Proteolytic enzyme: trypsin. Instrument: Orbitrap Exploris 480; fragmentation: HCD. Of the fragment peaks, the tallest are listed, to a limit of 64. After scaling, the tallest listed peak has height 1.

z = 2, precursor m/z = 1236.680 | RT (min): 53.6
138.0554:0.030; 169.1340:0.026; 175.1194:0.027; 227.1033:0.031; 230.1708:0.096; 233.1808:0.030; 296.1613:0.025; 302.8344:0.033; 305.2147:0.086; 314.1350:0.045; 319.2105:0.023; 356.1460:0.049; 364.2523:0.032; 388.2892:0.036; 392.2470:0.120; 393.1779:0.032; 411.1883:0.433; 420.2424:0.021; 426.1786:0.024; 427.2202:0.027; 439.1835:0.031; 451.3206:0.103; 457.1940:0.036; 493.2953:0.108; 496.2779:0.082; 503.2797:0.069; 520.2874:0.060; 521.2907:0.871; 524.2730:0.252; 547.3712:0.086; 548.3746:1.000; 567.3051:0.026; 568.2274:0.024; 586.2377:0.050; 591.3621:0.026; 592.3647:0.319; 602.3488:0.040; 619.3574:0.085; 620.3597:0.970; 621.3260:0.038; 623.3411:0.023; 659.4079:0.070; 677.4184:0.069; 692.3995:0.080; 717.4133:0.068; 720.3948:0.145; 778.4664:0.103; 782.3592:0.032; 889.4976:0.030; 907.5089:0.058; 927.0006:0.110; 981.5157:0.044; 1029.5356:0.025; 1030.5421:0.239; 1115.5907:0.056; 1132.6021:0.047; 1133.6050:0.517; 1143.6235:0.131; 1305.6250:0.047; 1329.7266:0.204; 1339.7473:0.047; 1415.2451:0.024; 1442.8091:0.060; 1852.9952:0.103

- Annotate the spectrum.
  451.32 = y1 +K(tmtpro), 548.37 = y2 +P, 677.42 = y3 +E, 778.47 = y4 +T, 907.51 = y5 +E, 1133.61 = y7 +PE, 1329.73 = y9 +PV, 1442.81 = y10 +I, 1853.00 = y14, 927.00 = y14 2+, 392.25 = b1 +(tmtpro)-S, 521.29 = b2 +E, 620.36 = b3 +V, 717.41 = b4 +P, 1030.54 = b7 +PTD, 1143.62 = b8 +I, 1339.75 = b10 +PV, 659.41 = y3-H2O, 889.50 = y5-H2O, 1115.59 = y7-H2O, 503.28 = b2-H2O, 602.35 = b3-H2O, 364.25 = a1, 493.30 = a2, 592.36 = a3, 227.10 = int PE, 296.16 = int PPT, 314.14 = int PTD, 356.15 = int PEE, 411.19 = int PPTD, 427.22 = int PTDI, 457.19 = int PEET, 524.27 = int PPTDI, 586.24 = int PEETE, 621.33 = int PPTDIP, 623.34 = int PTDIPV, 305.21 = whole tag

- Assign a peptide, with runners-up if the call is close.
  * (tmtpro)-SEVPPTDIPVPEETEPK(tmtpro), 0.99

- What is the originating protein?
  Glucosidase 2 subunit beta (Prkcsh, O08795), residues 282 to 298 (other genes whose proteins hold it: 2).

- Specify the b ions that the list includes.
  b1, b2, b3, b4, b7, b8 and b10.